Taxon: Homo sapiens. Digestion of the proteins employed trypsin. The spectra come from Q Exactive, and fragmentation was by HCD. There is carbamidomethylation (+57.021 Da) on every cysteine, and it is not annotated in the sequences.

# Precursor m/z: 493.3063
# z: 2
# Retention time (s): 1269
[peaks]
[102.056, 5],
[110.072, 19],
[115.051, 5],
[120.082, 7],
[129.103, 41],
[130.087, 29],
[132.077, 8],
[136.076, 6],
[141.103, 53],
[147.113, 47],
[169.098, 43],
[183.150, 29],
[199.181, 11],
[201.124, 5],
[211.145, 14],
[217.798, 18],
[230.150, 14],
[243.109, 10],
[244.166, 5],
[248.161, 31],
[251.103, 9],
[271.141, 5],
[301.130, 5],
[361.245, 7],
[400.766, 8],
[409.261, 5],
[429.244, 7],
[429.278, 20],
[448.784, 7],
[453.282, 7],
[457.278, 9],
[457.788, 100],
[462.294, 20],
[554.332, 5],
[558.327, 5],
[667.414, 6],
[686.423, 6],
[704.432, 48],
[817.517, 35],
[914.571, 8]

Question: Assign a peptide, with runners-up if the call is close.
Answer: APIK(gg)TITK, probability 0.99

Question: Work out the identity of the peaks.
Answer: 129.103 y1-H2O, 130.087 y1-NH3, 141.103 a2, 147.113 y1, 169.098 b2, 183.150 int(PI-CO), 211.145 int(PI), 230.150 y2-H2O, 248.161 y2, 361.245 y3, 409.261 y6^2, 448.784 y7-H2O^2, 453.282 int(PIK(gg)), 457.278 int(IK(gg)T), 457.788 y7^2, 462.294 y4, 554.332 int(PIK(gg)T), 558.327 int(K(gg)TIT), 667.414 int(PIK(gg)TI), 686.423 y5-H2O, 704.432 y5, 817.517 y6, 914.571 y7

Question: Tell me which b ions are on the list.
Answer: b2.

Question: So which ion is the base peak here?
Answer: The annotation at m/z 457.788 is y7^2, which stands for the last 7 residues (PIKTITK), charge 2+.

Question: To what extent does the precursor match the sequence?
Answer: That is an error of +1.3 ppm, since the calculated m/z is 493.3057.